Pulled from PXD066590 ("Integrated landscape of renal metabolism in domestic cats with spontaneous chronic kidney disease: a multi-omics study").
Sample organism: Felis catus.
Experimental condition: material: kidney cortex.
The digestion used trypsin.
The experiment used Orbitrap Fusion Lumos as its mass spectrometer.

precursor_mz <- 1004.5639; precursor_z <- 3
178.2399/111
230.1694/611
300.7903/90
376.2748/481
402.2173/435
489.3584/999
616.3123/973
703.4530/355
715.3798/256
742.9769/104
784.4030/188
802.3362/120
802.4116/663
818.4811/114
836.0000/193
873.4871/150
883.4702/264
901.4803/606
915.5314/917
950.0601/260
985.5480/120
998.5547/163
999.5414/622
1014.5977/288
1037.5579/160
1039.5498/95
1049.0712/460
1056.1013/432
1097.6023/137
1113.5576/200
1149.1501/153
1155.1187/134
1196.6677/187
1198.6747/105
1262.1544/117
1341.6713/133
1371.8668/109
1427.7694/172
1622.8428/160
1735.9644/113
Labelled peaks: [(376.2748, "y1 +K[TMT6plex]"), (489.3584, "y2 +I"), (703.4530, "y4 +VD"), (818.4811, "y5 +D"), (915.5314, "y6 +P"), (1014.5977, "y7 +V"), (1371.8668, "y8 +K[TMT6plex]"), (742.9769, "y9++ +I"), (836.0000, "y11++ +GE"), (950.0601, "y13++ +VE"), (1056.1013, "y15++ +PD"), (1149.1501, "y17++ +SV"), (1198.6747, "y18++ +V"), (402.2173, "b2 +[TMT6plex]-GD"), (616.3123, "b4 +VD"), (715.3798, "b5 +V"), (802.4116, "b6 +S"), (901.4803, "b7 +V"), (1113.5576, "b9 +PD"), (1341.6713, "b11 +VE"), (999.5414, "b15++"), (1049.0712, "b16++ +V"), (1097.6023, "b17++ +P"), (1155.1187, "b18++ +D"), (1262.1544, "b20++ +VD"), (784.4030, "b6-H2O"), (883.4702, "b7-H2O"), (873.4871, "a7"), (230.1694, "whole tag")]
Leading candidate: [TMT6plex]-GDVDVSVPDVEGEIK[TMT6plex]VPDVDIK[TMT6plex] (0.99)
Calculated monoisotopic mass: 3010.6683 Da | Intensity explained: 88% | Organism: Felis catus | Order not fixed by the main ion series: G1-D2, V3-D4, P8-D9, V10-E11, G12-E13, V19-D20